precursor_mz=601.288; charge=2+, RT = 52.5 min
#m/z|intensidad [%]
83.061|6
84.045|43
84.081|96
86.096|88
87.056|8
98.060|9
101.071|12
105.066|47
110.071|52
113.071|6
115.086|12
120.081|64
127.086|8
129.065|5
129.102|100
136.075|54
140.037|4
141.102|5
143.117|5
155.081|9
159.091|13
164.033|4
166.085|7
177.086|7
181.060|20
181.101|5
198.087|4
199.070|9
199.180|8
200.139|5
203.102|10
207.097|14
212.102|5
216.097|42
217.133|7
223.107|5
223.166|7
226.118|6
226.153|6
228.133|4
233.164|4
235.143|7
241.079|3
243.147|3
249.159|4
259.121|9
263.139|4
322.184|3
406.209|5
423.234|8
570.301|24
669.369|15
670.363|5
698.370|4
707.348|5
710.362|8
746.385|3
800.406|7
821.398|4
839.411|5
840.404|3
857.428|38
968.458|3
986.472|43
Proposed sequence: SQEGMVFTRF
P(correct): 99%
Mods: none; Calculated mass: 1200.5597 Da; Explained intensity: 32%; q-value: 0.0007; Protein: Putative RNA polymerase II subunit B1 CTD phosphatase RPAP2 (RPAP2, Q8IXW5); Location: 574-583
Fragment annotation:
* 166.085 = y1 +F
* 322.184 = y2 +R
* 423.234 = y3 +T
* 570.301 = y4 +F
* 669.369 = y5 +V
* 800.406 = y6 +M
* 857.428 = y7 +G
* 986.472 = y8 +E
* 216.097 = b2 +SQ
* 406.209 = y3-NH3
* 839.411 = y7-H2O
* 840.404 = y7-NH3
* 968.458 = y8-H2O
* 198.087 = b2-H2O
* 199.070 = b2-NH3
* 84.045 = Imm-E-H2O
* 101.071 = Imm-Q
* 120.081 = Imm-F

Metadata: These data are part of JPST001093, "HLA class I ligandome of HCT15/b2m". The sample comes from Homo sapiens. Digestion: none; peptides measured without protease treatment. Note that the instrument was Q Exactive.